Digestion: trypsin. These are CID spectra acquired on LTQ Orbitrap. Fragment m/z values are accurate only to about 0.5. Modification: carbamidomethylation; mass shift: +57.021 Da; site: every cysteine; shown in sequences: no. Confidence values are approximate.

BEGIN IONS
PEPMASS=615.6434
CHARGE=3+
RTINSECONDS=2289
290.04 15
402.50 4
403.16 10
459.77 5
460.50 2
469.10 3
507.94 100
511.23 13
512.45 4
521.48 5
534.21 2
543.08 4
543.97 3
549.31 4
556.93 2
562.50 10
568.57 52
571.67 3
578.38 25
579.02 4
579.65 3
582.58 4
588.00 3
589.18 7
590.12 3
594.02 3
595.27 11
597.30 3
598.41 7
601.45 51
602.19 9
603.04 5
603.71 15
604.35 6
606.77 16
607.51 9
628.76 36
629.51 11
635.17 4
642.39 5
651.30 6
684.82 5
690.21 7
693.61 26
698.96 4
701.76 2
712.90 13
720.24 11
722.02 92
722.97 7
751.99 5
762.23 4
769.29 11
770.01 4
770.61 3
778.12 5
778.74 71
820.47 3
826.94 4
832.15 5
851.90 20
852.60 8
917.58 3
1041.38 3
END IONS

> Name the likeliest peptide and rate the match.
#1 [+43.0058]-VM[+15.9949]LGETNPADSKPGTIR, good

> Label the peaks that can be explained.
y10	1041.38
y11++	578.38
y12++	628.76
y13++	693.61
y14++	722.02
y15++	778.74
y16++	851.90
y16+++	568.57
b2	290.04
b3	403.16
b5	589.18
b6	690.21
y14-H2O++	712.90
y15-H2O++	769.29
b14-NH3++ or b14-H2O++	720.24
b5 isotope	590.12

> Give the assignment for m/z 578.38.
m/z 578.38 = y11++; the last 11 residues (NPADSKPGTIR), charge 2+.